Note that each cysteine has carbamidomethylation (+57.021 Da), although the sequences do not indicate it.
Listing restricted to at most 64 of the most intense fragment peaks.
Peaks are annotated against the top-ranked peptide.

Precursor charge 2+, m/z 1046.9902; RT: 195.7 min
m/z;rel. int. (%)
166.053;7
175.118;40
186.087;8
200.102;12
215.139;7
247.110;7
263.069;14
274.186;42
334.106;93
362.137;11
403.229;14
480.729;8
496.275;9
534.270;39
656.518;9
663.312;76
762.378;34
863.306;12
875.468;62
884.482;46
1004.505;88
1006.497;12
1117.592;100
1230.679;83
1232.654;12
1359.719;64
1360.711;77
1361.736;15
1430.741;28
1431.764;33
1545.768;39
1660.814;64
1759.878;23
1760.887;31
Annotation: 175.118 y(1) +R, 274.186 y(2) +V, 403.229 y(3) +E, 534.270 y(4) +M, 663.312 y(5) +E, 762.378 y(6) +V, 875.468 y(7) +L, 1004.505 y(8) +E, 1117.592 y(9) +L, 1230.679 y(10) +L, 1359.719 y(11) +E, 1430.741 y(12) +A, 1545.768 y(13) +D, 1660.814 y(14) +D, 1759.878 y(15) +V, 334.106 b(3) +ADM[Oxidation], 863.306 b(8), 247.110 int(M[Oxidation]V), 263.069 int(DM[Oxidation]), 362.137 int(DM[Oxidation]V), 1360.711 y(11) isotope, 1760.887 y(15) isotope
Candidate: ADM[Oxidation]VDDAELLELVEMEVR
Match probability: 99%
Mass error: -2.2 ppm | Share of listed intensity explained: 85% | Bond coverage: 15 of 17 | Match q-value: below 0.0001 | Protein: Elongation factor Tu (tufA, P09591) | Organism: Pseudomonas aeruginosa | Precursor neutral mass: 2091.966 Da | Order taken from the database: A1-M3

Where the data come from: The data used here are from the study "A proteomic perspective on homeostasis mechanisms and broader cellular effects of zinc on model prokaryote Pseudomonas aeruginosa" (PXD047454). The sample was sourced from Pseudomonas aeruginosa PAO1. Sample conditions: material: cells; medium: M9 minimal medium; time: 16 h (mid-log phase). Enzyme: trypsin. The data come from Q Exactive.